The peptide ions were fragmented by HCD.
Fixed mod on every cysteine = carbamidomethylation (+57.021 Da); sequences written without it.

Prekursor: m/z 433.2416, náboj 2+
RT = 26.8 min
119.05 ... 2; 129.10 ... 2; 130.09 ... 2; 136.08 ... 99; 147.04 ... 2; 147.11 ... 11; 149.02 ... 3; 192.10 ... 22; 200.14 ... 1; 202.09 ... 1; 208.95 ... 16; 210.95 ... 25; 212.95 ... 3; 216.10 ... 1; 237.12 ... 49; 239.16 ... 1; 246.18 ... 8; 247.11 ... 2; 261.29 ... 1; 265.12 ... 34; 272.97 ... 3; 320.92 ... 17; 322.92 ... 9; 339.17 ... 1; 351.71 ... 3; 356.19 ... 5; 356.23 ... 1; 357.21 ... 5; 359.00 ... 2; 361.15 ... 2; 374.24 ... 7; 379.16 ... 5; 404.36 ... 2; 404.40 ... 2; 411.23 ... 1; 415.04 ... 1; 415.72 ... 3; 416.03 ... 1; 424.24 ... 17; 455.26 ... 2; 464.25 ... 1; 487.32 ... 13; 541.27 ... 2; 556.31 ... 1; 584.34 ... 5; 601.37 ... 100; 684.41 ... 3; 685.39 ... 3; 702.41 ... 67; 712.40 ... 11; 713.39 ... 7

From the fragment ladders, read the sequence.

Precursor m/z = 433.2416, charge = 2+, neutral mass = 864.469 Da.

The y-ion series, read from the C-terminus, with a start of 19.018 (water plus a proton):
y1 147.11: +128.09 = K
y2 246.18: +99.07 = V
y3 374.24: +128.06 = Q
y4 487.32: +113.08 = L/I
y5 601.37: +114.05 = N
y6 702.41: +101.04 = T
Spacing between the final y ion and MH+: 163.07 = Y

Reading the b ions from the N-terminus, with a proton (1.007) as the start:
b2 265.12: +264.11 = a gap that could be T + Y
b3 379.16: +114.04 = N

The spectrum matches YTNLQVK, whose calculated mass is 864.471 Da. Note that the steps do not separate L from I.

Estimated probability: 99%
Fragment ions:
ion	m/z
y1	147.11
y2	246.18
y3	374.24
y4	487.32
y5	601.37
y6	702.41
y6++	351.71
b2	265.12
b3	379.16
y1-H2O	129.10
y1-NH3	130.09
y3-H2O	356.23
y3-NH3	357.21
y5-NH3	584.34
y6-H2O	684.41
b2-H2O	247.11
b3-H2O	361.15
a2	237.12
parent-H2O++	424.24
internal-TN	216.10
internal-NLQ	356.19
internal-NLQV	455.26
imm. Y	136.08